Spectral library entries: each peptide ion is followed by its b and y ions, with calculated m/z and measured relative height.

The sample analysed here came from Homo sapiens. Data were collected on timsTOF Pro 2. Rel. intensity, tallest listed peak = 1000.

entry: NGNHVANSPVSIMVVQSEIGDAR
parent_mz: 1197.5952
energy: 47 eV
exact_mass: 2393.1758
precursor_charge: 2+
data:
  531.289: 1000  # y5
  593.279: 804  # b6
  794.354: 543  # b8
  875.422: 217  # y8
  1073.559: 783  # y10
  1190.591: 217  # b12
  1204.599: 239  # y11
  1317.683: 217  # y12
  1519.769: 217  # b15

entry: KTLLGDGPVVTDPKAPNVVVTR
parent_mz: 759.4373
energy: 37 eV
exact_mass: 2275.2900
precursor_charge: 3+
data:
  230.150: 255  # b2
  343.234: 224  # b3
  428.256: 209  # y8²⁺
  456.318: 362  # b4
  474.303: 250  # y4
  490.792: 51  # b10²⁺
  492.303: 408  # y9²⁺
  513.340: 255  # b5
  540.830: 1000  # y10²⁺
  541.316: 322  # b11²⁺
  628.366: 143  # b6
  648.867: 56  # y12²⁺
  685.388: 51  # b7
  687.415: 245  # y6
  746.922: 434  # b15²⁺
  784.468: 347  # y7
  824.973: 112  # y16²⁺
  852.470: 168  # b17²⁺
  855.505: 153  # y8
  882.486: 306  # y17²⁺
  910.997: 102  # y18²⁺
  967.539: 138  # y19²⁺
  980.578: 138  # b10
  1024.081: 117  # y20²⁺
  1074.605: 235  # y21²⁺
  1080.652: 189  # y10
  1081.625: 168  # b11
  1196.652: 235  # b12
  1296.727: 275  # y12
  1395.795: 128  # y13

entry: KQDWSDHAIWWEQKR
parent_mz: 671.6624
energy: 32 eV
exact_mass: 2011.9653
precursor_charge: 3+
data:
  257.161: 187  # b2
  372.188: 396  # b3
  449.196: 784  # b7²⁺
  466.741: 101  # y6²⁺
  484.715: 1000  # b8²⁺
  523.283: 86  # y7²⁺
  541.257: 194  # b9²⁺
  558.801: 173  # y8²⁺
  560.315: 475  # y4
  627.331: 79  # y9²⁺
  634.296: 547  # b10²⁺
  728.360: 288  # y11²⁺
  746.394: 403  # y5
  760.326: 79  # b6
  821.400: 360  # y12²⁺
  878.913: 619  # y13²⁺
  919.934: 338  # b14²⁺
  932.474: 496  # y6
  942.942: 173  # y14²⁺
  1045.558: 403  # y7
  1081.506: 266  # b9
  1116.595: 338  # y8

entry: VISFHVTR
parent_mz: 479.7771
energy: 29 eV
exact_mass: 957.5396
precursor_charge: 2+
data:
  276.167: 310  # y2
  375.235: 188  # y3
  512.294: 442  # y4
  584.319: 51  # b5
  659.362: 300  # y5
  683.388: 61  # b6
  746.394: 1000  # y6
  859.478: 208  # y7

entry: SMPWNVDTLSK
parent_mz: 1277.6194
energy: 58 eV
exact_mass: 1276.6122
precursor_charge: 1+
data:
  219.080: 222  # b2
  234.145: 1000  # y2
  448.277: 508  # y4
  563.304: 778  # y5
  616.255: 540  # b5
  662.372: 746  # y6
  715.323: 397  # b6
  776.415: 206  # y7
  931.398: 524  # b8
  1044.482: 175  # b9
  1059.547: 587  # y9
  1131.514: 619  # b10

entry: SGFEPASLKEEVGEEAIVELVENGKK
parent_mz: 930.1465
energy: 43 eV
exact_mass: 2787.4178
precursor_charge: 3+
data:
  292.129: 578  # b3
  332.229: 230  # y3
  394.237: 407  # y7²⁺
  421.172: 1000  # b4
  446.272: 415  # y4
  458.759: 96  # y8²⁺
  508.293: 629  # y9²⁺
  564.835: 652  # y10²⁺
  575.315: 563  # y5
  588.283: 444  # b11²⁺
  589.262: 74  # b6
  600.353: 422  # y11²⁺
  674.383: 444  # y6
  676.294: 252  # b7
  729.396: 341  # y13²⁺
  730.849: 444  # b14²⁺
  757.907: 370  # y14²⁺
  787.467: 437  # y7
  789.378: 89  # b8
  795.370: 563  # b15²⁺
  807.441: 104  # y15²⁺
  830.889: 185  # b16²⁺
  871.962: 393  # y16²⁺
  887.431: 452  # b17²⁺
  916.510: 385  # y8
  917.473: 178  # b9
  936.965: 178  # b18²⁺
  1000.531: 311  # y18²⁺
  1001.486: 792  # b19²⁺
  1015.578: 593  # y9
  1057.073: 319  # y19²⁺
  1100.589: 237  # y20²⁺
  1128.662: 763  # y10
  1175.558: 156  # b11
  1184.634: 622  # y22²⁺
  1199.699: 311  # y11
  1249.155: 326  # y23²⁺
  1274.626: 74  # b12
  1322.689: 200  # y24²⁺
  1328.742: 74  # y12
  1457.785: 81  # y13
  1460.690: 156  # b14
  1514.806: 185  # y14
  1589.733: 81  # b15
  1660.770: 74  # b16